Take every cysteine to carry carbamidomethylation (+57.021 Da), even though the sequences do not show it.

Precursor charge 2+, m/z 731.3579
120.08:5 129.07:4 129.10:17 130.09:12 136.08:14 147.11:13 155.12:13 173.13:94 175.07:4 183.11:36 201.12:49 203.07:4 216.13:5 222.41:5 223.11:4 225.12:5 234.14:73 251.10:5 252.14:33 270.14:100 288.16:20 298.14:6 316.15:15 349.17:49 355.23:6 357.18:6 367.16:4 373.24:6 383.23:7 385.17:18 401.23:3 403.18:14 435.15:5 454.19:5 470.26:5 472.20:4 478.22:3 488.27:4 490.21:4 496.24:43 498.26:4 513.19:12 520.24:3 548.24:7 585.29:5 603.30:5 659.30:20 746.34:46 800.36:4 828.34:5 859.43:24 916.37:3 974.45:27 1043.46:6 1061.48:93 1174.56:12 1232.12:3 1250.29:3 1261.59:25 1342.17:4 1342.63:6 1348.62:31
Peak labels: {"y1": 147.11, "y2": 234.14, "y3": 349.17, "y4": 496.24, "y5": 659.30, "y6": 746.34, "y8": 974.45, "y9": 1061.48, "y10": 1174.56, "y11": 1261.59, "y12": 1348.62, "b2": 201.12, "b3": 288.16, "b5": 488.27, "b6": 603.30, "y1-H2O": 129.10, "y1-NH3": 130.09, "y2-H2O": 216.13, "y4-H2O": 478.22, "y9-H2O": 1043.46, "b2-H2O": 183.11, "b3-H2O": 270.14, "b4-H2O": 383.23, "b5-H2O": 470.26, "b6-H2O": 585.29, "a2": 173.13, "internal SS": 175.07, "internal SD": 203.07, "internal SY-CO": 223.11, "internal SY": 251.10, "internal ISD-H2O": 298.14, "internal ISD": 316.15, "internal SISD": 403.18, "internal SYFN[Deamidated]": 513.19, "immonium F": 120.08, "immonium Y": 136.08}
Call: ISSISDLSYFN[Deamidated]SK, confident, 99%
Modifications: deamidation on N11 | Calculated mass: 1460.7035 Da | Error: -1.5 ppm | Intensity explained: 82% | Cleavages seen: 12 of 12 | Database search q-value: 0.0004 | Order not fixed by the main ion series: none

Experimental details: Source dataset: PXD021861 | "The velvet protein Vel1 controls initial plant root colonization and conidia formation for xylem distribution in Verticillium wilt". The sample was taken from Verticillium dahliae JR2. The sample: strain: JR2; material: mycelium; medium: potato dextrose medium; time: 72 h growth; extract: GFP-Trap affinity pull-down. Peptides were generated by digestion with trypsin. The measurements were made on Q Exactive HF. The peak lists were processed by MaxQuant, which moves fragments of known charge to their 1+ m/z.